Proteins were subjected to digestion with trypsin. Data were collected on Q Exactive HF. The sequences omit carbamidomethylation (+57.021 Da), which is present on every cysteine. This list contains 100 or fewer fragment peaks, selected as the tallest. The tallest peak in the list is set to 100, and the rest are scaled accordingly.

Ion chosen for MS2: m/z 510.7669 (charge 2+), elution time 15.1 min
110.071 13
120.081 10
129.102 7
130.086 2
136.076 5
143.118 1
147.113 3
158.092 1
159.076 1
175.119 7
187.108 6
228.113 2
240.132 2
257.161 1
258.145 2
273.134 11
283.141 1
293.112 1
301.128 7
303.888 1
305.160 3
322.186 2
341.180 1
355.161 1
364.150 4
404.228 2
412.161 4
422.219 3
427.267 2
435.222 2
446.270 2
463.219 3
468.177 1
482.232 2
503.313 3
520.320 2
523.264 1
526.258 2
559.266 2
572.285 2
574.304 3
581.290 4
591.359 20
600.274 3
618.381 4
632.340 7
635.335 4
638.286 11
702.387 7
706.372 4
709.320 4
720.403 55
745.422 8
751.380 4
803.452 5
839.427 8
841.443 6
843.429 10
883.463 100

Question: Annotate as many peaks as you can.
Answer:
mz,ion
110.07,immonium H
120.08,immonium F
136.08,immonium Y
158.09,y1-NH3
175.12,y1
273.13,a2
293.11,internal YE
301.13,b2
305.16,y2-NH3
322.19,y2
364.15,internal YEA
404.23,y3-NH3
412.16,b3-H2O
463.22,internal YEAV
520.32,y4
591.36,y5
600.27,b5
702.39,y6-H2O
720.40,y6
883.46,y7

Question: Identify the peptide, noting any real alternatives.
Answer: HYEAVVFR, probability 0.99

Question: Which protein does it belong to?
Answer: Citrate synthase (PPAR00522_LOCUS16963, A0A7S0VEM7, Polytomella parva), residues 456 to 463.